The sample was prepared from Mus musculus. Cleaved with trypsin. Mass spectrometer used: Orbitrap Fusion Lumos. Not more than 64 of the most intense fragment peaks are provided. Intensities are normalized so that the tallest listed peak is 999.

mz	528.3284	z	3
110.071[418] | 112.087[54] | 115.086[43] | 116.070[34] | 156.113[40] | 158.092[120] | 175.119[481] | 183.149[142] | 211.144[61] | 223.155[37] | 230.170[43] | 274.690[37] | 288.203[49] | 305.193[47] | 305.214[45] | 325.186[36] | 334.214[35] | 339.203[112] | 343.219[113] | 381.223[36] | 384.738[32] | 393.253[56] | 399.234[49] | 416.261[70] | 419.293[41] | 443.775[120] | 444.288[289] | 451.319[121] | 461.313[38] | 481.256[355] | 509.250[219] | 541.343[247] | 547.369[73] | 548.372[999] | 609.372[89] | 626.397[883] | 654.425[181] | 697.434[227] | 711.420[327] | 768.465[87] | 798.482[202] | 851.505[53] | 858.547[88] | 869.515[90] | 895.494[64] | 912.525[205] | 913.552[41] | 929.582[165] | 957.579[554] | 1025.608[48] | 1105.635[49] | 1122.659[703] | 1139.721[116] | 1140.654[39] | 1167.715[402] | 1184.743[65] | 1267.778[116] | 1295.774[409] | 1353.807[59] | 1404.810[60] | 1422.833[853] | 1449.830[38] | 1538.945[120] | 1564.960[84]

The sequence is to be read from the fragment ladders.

In neutral form, the 3+ precursor at m/z 528.3284 has a mass of 1581.963 Da.

The y series goes from the C-terminus, and its starting value is water plus a proton (19.018):
y1 175.119: +156.101 = R
y2 288.203: +113.084 = L/I
y3 416.261: +128.058 = Q
y5 626.397: +210.136 = a gap consistent with L/I + P
y6 697.434: +71.037 = A
y7 798.482: +101.048 = T
y8 912.525: +114.043 = N
y9 1025.608: +113.083 = L/I
y10 1122.659: +97.051 = P
End of the y ladder to MH+: 460.31 = R with the terminal +304.21

Beginning at a proton (1.007), read the b ions from the N-terminus:
b1 461.313: +460.306 = R with the terminal +304.21
b? 957.579: +496.266 = unidentified residues
b? 1167.715: +210.136 = a gap consistent with L/I + P
b? 1295.774: +128.059 = Q
How far from the last b ion to MH+ minus water? 269.19 = a gap consistent with L/I + R

Sequence with mass gaps: (tmtpro)-RPLNTA<gap 210.136>QLR. L = Leu or Ile.

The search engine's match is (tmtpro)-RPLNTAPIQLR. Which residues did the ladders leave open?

PI accounts for the 210.136 gap (calc. 210.137).
Calculated mass 1581.964 Da; observed 1581.963 Da.

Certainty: 0.99
Fragment ions:
ion	m/z
y1	175.119
y2	288.203
y3	416.261
y5	626.397
y6	697.434
y7	798.482
y8	912.525
y9	1025.608
y10	1122.659
b1	461.313
b4++	393.253
b5++	443.775
b6	957.579
b8	1167.715
b9	1295.774
y1-NH3	158.092
y3-NH3	399.234
y5-NH3	609.372
y5-NH3++	305.193
y8-NH3	895.494
y10-NH3	1105.635
b2-NH3	541.343
b3-NH3	654.425
b4-NH3	768.465
b4-NH3++	384.738
b5-NH3	869.515
a6	929.582
a8	1139.721
a9	1267.778
int(PL-CO)	183.149
int(PL)	211.144
int(PLN)	325.186
int(PIQ)	339.203
imm R-NH3	112.087
tag ion	305.214